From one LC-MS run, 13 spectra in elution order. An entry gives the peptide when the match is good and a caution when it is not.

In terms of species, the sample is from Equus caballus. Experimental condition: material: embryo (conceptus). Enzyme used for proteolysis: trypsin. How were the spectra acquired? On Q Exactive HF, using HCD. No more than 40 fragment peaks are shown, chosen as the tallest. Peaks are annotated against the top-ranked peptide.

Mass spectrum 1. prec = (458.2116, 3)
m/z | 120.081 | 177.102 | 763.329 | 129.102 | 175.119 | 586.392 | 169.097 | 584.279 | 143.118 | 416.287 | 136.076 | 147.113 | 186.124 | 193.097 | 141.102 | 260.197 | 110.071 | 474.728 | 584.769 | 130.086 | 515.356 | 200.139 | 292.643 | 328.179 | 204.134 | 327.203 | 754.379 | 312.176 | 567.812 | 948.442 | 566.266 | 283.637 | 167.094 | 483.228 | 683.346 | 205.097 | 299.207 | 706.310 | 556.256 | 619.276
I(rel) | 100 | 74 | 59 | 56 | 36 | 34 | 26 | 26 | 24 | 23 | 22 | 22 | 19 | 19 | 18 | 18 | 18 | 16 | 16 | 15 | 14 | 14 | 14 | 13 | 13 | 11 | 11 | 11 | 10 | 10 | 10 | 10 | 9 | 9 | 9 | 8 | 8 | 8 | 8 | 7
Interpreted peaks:
110.07 → imm H
120.08 → imm F
136.08 → imm Y
175.12 → y1
177.10 → a2
205.10 → b2
312.18 → y2
474.73 → y7++
556.26 → y8++
584.77 → y9++
619.28 → y4
706.31 → y5
763.33 → y6
948.44 → y7
Peptide candidates: {"GFGYK(+57.02)GSC(+57.02)FHR": 0.90}

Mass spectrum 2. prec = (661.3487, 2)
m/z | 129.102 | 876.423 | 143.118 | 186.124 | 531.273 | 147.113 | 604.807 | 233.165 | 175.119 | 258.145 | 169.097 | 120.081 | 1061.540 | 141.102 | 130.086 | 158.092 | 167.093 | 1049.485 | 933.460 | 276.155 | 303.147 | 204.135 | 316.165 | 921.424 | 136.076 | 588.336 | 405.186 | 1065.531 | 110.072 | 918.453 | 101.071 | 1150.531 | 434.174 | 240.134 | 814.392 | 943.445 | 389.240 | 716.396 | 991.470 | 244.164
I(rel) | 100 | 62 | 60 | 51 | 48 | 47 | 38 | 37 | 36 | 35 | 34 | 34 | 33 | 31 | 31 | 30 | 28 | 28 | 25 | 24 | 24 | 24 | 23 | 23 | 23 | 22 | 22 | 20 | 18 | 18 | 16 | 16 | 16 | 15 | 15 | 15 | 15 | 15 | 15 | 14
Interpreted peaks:
101.07 → imm Q
120.08 → imm F
129.10 → y1-H2O
130.09 → y1-NH3
147.11 → y1
233.17 → a2
258.15 → y2-H2O
276.16 → y2
389.24 → y3
531.27 → y9++
588.34 → y6
604.81 → y10++
716.40 → y7
876.42 → y8
933.46 → b8
1061.54 → y9
Peptide candidates: {"IFK(+57.02)C(+57.02)QGAALEK": 0.90}

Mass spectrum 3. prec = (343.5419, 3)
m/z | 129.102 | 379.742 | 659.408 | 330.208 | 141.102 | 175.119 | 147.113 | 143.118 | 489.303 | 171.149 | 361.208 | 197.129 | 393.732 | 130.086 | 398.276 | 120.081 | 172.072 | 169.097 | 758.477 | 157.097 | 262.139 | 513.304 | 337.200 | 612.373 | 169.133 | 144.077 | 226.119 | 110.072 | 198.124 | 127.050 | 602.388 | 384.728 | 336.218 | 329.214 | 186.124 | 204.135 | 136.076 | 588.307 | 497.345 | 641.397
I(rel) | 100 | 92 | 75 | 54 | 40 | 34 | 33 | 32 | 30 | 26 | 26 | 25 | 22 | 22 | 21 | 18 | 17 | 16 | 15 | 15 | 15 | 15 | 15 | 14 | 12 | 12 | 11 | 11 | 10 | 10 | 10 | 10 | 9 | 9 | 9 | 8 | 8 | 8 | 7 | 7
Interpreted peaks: no ion series assigned
Peptide candidates: unassigned

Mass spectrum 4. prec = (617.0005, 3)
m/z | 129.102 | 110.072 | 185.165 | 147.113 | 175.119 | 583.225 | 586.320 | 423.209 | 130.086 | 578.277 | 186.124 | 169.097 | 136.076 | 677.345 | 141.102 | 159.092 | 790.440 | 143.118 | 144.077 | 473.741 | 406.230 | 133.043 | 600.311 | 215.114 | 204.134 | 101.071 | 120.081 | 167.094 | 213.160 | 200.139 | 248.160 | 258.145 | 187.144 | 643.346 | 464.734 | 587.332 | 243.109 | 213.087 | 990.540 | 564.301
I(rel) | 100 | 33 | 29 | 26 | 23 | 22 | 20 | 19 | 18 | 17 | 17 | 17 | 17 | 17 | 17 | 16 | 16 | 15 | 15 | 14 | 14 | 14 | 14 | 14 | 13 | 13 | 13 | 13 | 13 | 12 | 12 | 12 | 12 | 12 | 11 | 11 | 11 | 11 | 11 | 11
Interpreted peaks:
110.07 → imm H
129.10 → y1-H2O
130.09 → y1-NH3
147.11 → y1
185.17 → a2
213.16 → b2
248.16 → y2
406.23 → y4
464.73 → b8-H2O++
473.74 → b8++
578.28 → y6
677.35 → y7
Peptide candidates: {"VLEHTAH(+57.02)TLLVGDSATK": 0.25, "VLEH(+57.02)TAHTLLVGDSATK": 0.25, "VLE(+57.02)HTAHTLLVGDSATK": 0.15}
These differ only in where the modification sits.

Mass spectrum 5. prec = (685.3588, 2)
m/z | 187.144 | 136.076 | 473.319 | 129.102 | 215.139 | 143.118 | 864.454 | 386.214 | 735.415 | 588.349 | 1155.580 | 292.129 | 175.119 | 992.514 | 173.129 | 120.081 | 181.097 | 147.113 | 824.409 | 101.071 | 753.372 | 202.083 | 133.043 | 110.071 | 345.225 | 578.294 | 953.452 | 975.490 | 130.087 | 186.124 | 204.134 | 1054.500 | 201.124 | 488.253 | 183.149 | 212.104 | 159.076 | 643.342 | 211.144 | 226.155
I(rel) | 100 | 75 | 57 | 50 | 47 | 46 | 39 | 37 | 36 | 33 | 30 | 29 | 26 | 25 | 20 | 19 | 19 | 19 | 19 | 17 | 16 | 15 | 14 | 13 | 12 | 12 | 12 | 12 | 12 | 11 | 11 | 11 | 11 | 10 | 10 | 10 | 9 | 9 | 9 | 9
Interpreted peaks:
101.07 → imm Q
120.08 → imm F
129.10 → y1-H2O
130.09 → y1-NH3
136.08 → imm Y
147.11 → y1
187.14 → a2
215.14 → b2
292.13 → int. YQ
473.32 → y4
488.25 → b4-H2O
578.29 → y9++
588.35 → y5
735.42 → y6
864.45 → y7
975.49 → y8-NH3
992.51 → y8
1155.58 → y9
Peptide candidates: {"TLYQEFN(+0.98)GLRK": 0.99}

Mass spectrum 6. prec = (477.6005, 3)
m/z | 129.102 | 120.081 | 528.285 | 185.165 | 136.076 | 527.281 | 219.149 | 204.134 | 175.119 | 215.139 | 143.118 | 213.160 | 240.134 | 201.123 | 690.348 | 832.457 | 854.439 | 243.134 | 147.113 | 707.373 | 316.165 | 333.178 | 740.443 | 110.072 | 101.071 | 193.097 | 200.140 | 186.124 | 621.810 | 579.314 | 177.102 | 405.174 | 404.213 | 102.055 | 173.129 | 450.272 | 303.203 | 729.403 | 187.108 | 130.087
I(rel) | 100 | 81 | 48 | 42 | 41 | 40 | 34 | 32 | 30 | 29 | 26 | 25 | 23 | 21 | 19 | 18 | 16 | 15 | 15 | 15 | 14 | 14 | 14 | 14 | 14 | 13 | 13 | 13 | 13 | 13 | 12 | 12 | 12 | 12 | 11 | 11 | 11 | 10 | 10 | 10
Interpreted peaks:
102.06 → imm E
129.10 → y1-H2O
130.09 → y1-NH3
147.11 → y1
186.12 → y2-H2O
187.11 → y2-NH3
204.13 → y2
215.14 → a2
243.13 → b2
333.18 → y3
528.29 → b4
854.44 → b7-H2O
Peptide candidates: {"LERETRSLLEGK": 0.80}

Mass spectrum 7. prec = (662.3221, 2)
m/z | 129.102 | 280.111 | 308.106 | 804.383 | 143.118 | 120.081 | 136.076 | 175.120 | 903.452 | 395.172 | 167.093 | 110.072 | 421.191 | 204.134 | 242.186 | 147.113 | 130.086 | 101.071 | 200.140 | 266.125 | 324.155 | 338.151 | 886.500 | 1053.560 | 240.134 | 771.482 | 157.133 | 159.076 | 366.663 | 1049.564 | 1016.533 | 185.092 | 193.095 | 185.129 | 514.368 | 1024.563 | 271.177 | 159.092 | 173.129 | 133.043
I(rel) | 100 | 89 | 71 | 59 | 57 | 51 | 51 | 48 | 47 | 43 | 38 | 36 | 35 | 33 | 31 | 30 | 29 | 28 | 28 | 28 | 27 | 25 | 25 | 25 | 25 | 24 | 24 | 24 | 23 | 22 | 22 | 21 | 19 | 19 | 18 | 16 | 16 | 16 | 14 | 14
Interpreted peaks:
120.08 → imm F
129.10 → y1-H2O
130.09 → y1-NH3
133.04 → a1
147.11 → y1
280.11 → a2
308.11 → b2
421.19 → b3
804.38 → y8
903.45 → y9
1016.53 → y10
Peptide candidates: {"C(+57.02)FIVGAD(+57.02)NVGSK": 0.35}

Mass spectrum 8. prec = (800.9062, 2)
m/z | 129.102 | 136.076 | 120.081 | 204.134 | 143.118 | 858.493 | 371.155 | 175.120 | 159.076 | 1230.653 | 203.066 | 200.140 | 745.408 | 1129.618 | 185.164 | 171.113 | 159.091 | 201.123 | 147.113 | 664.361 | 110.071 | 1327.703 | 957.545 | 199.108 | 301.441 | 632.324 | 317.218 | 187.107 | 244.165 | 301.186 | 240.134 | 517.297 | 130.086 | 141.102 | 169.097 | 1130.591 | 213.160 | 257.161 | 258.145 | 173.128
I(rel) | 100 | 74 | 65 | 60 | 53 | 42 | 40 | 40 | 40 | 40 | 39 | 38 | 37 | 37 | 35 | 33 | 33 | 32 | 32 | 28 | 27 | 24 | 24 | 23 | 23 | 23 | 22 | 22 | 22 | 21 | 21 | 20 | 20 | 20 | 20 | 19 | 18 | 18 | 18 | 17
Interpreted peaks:
129.10 → y1-H2O
130.09 → y1-NH3
147.11 → y1
203.07 → b2
371.16 → b4
517.30 → y4
632.32 → y5
664.36 → y12++
745.41 → y6
858.49 → y7
1129.62 → y10
1230.65 → y11
1327.70 → y12
Peptide candidates: {"SDAPTGDVLLDE(+57.02)ALK": 0.50, "SDAPTGDVLLDEALK(+57.02)": 0.05}
These differ only in where the modification sits.

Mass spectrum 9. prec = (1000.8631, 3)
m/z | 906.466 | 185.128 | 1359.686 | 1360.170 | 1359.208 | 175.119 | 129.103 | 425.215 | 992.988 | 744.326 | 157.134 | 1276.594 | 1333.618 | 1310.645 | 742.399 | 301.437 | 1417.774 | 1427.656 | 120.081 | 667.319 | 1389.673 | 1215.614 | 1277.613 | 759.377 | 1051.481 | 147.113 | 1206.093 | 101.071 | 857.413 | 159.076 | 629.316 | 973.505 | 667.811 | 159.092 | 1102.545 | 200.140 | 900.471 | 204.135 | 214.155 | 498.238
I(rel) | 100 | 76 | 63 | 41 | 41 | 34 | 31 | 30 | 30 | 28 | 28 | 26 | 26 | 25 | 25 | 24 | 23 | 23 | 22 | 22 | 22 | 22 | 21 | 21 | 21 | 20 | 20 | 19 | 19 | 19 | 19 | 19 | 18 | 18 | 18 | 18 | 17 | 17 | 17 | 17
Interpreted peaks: no ion series assigned
Peptide candidates: not identified

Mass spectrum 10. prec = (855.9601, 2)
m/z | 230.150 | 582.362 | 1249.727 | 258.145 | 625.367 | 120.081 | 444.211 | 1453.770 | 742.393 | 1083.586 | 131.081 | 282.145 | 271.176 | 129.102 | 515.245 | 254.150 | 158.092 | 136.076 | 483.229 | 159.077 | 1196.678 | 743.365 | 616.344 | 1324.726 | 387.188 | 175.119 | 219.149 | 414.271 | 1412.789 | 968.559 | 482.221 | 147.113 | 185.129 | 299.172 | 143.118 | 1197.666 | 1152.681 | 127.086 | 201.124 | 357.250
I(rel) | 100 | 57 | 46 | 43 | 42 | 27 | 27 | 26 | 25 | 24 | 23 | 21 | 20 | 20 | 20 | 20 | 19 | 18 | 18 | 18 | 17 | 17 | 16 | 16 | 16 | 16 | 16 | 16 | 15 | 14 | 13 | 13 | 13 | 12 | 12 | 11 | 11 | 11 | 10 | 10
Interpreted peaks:
129.10 → y1-H2O
131.08 → a1
147.11 → y1
159.08 → b1
185.13 → int. AL
230.15 → a2
258.15 → b2
357.25 → y3
387.19 → b3
414.27 → y4
444.21 → b4
515.25 → b5
582.36 → y6
742.39 → y7
743.37 → b7
968.56 → y9
1083.59 → y10
1196.68 → y11
1324.73 → y13
1453.77 → y14
Peptide candidates: {"(+57.02)-TVEGALDILC(+57.02)PAGPIK": 0.85}

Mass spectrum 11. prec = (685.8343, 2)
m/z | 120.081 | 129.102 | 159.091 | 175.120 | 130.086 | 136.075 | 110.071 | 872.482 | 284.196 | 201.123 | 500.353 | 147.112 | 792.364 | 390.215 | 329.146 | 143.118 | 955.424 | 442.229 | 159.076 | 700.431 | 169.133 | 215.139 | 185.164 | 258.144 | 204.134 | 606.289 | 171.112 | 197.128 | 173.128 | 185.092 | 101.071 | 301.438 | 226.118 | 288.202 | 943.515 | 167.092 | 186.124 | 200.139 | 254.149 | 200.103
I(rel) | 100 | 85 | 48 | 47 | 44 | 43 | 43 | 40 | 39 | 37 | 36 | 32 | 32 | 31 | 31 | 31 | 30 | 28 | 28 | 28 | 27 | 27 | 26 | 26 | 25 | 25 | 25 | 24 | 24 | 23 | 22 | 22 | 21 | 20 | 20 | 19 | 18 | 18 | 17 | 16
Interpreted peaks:
129.10 → y1-H2O
130.09 → y1-NH3
136.08 → imm Y
143.12 → a2
147.11 → y1
159.09 → imm W
171.11 → b2
186.12 → y2-H2O
204.13 → y2
284.20 → b3
390.22 → y3
606.29 → y5
792.36 → y6
955.42 → y7
Peptide candidates: {"LGLMYWTDWGK with an M+1 precursor": 0.99}

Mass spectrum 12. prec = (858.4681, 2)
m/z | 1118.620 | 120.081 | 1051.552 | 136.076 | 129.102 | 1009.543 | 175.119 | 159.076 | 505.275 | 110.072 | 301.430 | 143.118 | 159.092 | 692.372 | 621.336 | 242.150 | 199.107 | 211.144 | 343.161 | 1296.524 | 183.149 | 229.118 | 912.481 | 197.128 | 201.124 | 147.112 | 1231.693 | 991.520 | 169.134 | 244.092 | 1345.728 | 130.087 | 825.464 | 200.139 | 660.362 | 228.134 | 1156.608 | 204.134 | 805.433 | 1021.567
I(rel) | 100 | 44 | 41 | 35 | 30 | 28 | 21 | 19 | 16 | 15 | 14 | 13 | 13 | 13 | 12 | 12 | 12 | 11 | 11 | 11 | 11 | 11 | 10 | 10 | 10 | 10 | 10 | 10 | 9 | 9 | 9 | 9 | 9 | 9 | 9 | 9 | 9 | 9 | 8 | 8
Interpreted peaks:
120.08 → imm F
175.12 → y1
242.15 → b3
343.16 → int. VEN
660.36 → y5
1021.57 → y8
1118.62 → y9
1231.69 → y10
1345.73 → y11
Peptide candidates: {"AAVENLPTFLVE(+57.02)LSR": 0.70}

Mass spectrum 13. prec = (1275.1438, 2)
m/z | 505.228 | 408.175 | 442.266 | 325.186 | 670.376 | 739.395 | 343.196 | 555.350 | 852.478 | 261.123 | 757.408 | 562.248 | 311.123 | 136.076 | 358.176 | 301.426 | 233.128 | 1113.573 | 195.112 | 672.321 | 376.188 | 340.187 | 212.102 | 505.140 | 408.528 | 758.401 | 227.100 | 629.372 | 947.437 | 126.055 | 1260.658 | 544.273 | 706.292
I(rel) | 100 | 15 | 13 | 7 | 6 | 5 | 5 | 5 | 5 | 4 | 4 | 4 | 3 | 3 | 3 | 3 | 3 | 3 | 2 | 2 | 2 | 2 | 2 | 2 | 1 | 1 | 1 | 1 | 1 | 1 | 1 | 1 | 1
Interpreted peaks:
136.08 → imm Y
195.11 → int. PP
212.10 → b2-H2O
227.10 → int. PE
233.13 → int. PY-CO
261.12 → int. PY
311.12 → y2
325.19 → b3-H2O
340.19 → int. PEL
343.20 → b3
358.18 → int. PPY
408.18 → y3
442.27 → b4
505.23 → y4
544.27 → int. PELFG
555.35 → b5
670.38 → b6
739.40 → b7-H2O
757.41 → b7
852.48 → b8-H2O
1113.57 → b10
Peptide candidates: {"(+57.02)-ATLVLDSLQDFQPELFGLPPYE": 0.40}